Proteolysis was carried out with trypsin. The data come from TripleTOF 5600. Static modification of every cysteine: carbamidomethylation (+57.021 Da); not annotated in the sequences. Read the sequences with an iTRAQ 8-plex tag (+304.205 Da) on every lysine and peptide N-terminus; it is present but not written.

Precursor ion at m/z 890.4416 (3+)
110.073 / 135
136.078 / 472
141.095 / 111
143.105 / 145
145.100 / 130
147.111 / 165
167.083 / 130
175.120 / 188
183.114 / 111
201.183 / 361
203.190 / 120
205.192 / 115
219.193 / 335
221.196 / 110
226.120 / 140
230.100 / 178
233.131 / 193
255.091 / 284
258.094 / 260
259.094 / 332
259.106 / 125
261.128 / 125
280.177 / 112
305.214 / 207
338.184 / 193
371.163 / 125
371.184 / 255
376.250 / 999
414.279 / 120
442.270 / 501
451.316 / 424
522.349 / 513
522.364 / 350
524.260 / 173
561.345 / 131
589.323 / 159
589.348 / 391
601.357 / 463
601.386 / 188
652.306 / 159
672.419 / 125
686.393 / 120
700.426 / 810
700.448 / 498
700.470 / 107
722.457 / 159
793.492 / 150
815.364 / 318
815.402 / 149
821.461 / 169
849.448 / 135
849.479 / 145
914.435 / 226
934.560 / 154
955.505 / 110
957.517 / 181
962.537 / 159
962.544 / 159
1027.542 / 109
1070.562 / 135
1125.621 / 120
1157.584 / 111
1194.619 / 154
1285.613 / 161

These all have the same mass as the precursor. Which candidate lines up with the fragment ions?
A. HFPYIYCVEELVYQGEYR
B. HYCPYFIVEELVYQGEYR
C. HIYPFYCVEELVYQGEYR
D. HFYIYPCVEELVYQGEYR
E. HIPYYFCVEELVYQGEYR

A (HFPYIYCVEELVYQGEYR). The counts of b and y ions that match are 12 for A, 7 for B, 9 for C, 9 for D and 8 for E.

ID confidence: 99%
Annotation: 110.07 (imm(H)) | 136.08 (imm(Y)) | 175.12 (y1) | 305.21 (whole tag) | 338.18 (y2) | 414.28 (a1) | 442.27 (b1) | 561.35 (a2) | 589.35 (b2) | 652.31 (y5) | 686.39 (b3) | 815.36 (y6) | 821.46 (a4) | 849.45 (b4) | 914.44 (y7) | 962.54 (b5) | 1125.62 (b6) | 1157.58 (b16-H2O²⁺) | 1285.61 (b7)